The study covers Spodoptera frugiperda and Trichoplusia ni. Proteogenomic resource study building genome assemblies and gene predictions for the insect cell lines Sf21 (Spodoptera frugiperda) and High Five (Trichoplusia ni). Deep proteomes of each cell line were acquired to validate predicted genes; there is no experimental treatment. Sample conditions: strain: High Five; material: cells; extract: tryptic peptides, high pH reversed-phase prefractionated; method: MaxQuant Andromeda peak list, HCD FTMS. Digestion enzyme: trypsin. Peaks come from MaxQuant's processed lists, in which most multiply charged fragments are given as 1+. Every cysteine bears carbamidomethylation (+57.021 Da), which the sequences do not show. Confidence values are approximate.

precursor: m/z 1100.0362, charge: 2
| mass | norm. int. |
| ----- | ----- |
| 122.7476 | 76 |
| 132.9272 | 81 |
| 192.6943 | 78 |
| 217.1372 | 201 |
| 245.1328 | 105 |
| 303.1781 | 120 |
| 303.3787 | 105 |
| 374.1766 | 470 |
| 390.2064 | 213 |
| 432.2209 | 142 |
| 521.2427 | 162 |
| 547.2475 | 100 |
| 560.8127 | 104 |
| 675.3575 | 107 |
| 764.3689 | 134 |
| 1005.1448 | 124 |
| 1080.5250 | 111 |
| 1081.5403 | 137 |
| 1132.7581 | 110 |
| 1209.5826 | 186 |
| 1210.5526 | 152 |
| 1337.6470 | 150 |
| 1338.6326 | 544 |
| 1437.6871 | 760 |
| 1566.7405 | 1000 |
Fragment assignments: 303.1781 -> y2 +QR, 432.2209 -> y3 +E, 547.2475 -> y4 +D, 1080.5250 -> y8, 1209.5826 -> y9 +E, 1337.6470 -> y10 +Q, 245.1328 -> b2 +ML, 374.1766 -> b3 +E, 521.2427 -> b4 +F, 217.1372 -> a2, 390.2064 -> LEF internal
Call: MLEFLEVQEEYIKDEQR
Confidence: 99%
Modified residues: none
Chemical formula: C97H151N23O33S
Error: +0.6 ppm
Share of listed intensity explained: 36%
Cleavages seen: 9 of 16
Precursor neutral mass: 2198.058 Da
Order not shown by the fragments: M1-L2, L5-V7, E10-K13, Q16-R17